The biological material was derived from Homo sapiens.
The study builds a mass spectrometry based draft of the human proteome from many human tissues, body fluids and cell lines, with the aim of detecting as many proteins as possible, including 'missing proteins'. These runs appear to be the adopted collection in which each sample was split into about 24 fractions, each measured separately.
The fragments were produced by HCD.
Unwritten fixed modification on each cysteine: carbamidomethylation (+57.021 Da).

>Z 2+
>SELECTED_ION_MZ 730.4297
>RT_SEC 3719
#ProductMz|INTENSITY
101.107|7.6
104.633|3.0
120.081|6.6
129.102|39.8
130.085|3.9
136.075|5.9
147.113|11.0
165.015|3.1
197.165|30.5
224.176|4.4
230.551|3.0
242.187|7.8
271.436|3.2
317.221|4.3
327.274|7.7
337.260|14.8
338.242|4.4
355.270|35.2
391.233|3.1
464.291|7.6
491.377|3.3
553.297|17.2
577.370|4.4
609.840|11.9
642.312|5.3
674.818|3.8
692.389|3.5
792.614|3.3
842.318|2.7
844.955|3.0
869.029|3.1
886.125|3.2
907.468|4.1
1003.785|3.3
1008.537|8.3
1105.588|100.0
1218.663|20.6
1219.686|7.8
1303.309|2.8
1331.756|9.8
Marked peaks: 101.107 (a1) | 120.081 (imm. F) | 129.102 (y1-H2O) | 130.085 (y1-NH3) | 147.113 (y1) | 224.176 (b2-H2O) | 242.187 (b2) | 317.221 (y3) | 327.274 (a3) | 337.260 (b3-H2O) | 338.242 (b3-NH3) | 355.270 (b3) | 464.291 (y4) | 553.297 (y10(2+)) | 577.370 (y5) | 609.840 (y11(2+)) | 642.312 (int. PTNTDI) | 1008.537 (y9) | 1105.588 (y10) | 1218.663 (y11) | 1331.756 (y12)
Sequence: KLLPTNTDIFGLK (high)
Modifications: none
Formula: C68H114N16O19
Taxon: Homo sapiens
Precursor neutral mass: 1458.845 Da
Order not fixed by the main ion series: T5-D8, G11-L12